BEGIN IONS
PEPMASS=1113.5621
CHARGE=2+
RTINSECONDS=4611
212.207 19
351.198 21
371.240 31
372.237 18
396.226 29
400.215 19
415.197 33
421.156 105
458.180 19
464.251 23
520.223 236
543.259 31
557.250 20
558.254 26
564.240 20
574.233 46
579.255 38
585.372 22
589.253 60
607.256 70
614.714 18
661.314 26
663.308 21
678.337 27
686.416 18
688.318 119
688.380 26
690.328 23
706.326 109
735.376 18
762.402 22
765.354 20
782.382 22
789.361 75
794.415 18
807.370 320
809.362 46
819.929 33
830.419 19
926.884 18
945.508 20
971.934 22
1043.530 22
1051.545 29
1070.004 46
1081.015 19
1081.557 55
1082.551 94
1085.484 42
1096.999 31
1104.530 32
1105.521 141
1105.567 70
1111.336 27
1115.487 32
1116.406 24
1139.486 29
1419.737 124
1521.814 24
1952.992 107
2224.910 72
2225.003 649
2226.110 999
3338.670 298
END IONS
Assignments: 371.240 is y3, 585.372 is y5, 686.416 is y6, 1051.545 is y9, 1419.737 is y13, 1952.992 is y18, 421.156 is b3, 520.223 is b4, 607.256 is b5, 706.326 is b6, 807.370 is b7, 543.259 is b5-CH4SO, 589.253 is b5-H2O, 688.318 is b6-H2O, 789.361 is b7-H2O, 1081.557 is p-CH4SO 2+, 2226.110 is p
Candidate: C(+57.02)IM(+15.99)VSVTPALSSDYTLTPVR
ID confidence: 99%
Other contenders: none in contention
Elemental formula: C96H160N24O32S2; Theoretical neutral mass: 2225.1072 Da; Mass error: +1.1 ppm; Bonds covered: 10 of 19; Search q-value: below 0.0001; Precursor neutral mass: 2225.110 Da

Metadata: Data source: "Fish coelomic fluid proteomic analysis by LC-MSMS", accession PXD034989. Proteins were subjected to digestion with trypsin. Data were collected on timsTOF Pro.